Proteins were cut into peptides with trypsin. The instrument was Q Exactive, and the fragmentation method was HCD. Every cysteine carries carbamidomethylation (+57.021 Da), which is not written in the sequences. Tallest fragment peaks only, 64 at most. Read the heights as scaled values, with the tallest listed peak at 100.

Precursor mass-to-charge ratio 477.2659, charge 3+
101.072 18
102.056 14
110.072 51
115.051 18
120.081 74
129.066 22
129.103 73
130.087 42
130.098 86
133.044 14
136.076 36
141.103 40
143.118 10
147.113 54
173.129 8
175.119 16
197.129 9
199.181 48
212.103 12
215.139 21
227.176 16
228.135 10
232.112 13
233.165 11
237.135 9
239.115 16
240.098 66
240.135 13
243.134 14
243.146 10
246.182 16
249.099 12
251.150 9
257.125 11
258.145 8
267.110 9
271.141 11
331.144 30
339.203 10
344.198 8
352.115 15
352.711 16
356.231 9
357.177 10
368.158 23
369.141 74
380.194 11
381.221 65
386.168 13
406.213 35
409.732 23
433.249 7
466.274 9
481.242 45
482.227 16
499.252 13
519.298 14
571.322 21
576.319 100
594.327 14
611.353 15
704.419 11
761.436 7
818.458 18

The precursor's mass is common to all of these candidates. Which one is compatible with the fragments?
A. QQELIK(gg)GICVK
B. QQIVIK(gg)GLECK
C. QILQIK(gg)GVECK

Candidate A. Number of matched b and y ions: 11 for A, 2 for B and 1 for C.

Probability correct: 0.99
Peak assignments: 147.113 y1, 246.182 y2, 406.213 y3, 519.298 y4, 576.319 y5, 818.458 y6, 409.732 y6^2, 466.274 y7^2, 257.125 b2, 386.168 b3, 499.252 b4, 129.103 y1-H2O, 130.087 y1-NH3, 239.115 b2-H2O, 240.098 b2-NH3, 368.158 b3-H2O, 369.141 b3-NH3, 481.242 b4-H2O, 482.227 b4-NH3, 594.327 b5-H2O, 101.072 a1, 331.144 GIC internal, 102.056 imm(E), 133.044 imm(C(cam))